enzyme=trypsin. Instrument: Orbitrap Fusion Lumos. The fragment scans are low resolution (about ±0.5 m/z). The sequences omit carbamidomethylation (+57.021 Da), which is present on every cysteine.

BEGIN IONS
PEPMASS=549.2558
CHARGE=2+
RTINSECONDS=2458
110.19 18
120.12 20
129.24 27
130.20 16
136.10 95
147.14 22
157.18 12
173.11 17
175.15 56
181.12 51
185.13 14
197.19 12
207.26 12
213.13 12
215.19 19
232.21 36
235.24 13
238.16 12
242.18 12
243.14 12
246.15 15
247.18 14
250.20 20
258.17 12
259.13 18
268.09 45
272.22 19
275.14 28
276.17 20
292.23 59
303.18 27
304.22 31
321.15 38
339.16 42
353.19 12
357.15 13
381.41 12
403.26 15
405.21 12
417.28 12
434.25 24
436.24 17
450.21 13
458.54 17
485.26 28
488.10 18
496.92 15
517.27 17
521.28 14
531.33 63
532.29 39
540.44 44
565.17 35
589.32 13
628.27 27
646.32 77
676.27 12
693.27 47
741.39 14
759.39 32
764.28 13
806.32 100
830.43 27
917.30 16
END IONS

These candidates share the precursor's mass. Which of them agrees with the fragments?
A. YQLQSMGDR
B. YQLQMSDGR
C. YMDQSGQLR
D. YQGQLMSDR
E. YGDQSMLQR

(B)

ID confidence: 99%
Assignments:
157.18,y1-H2O+
175.15,y1+
215.19,y2-NH3+
232.21,y2+
275.14,b2-NH3+
292.23,b2+
405.21,b3+
434.25,y4+
540.44,precursor-H2O++
565.17,y5+
646.32,b5-H2O+
676.27,y6-NH3+
693.27,y6+
806.32,y7+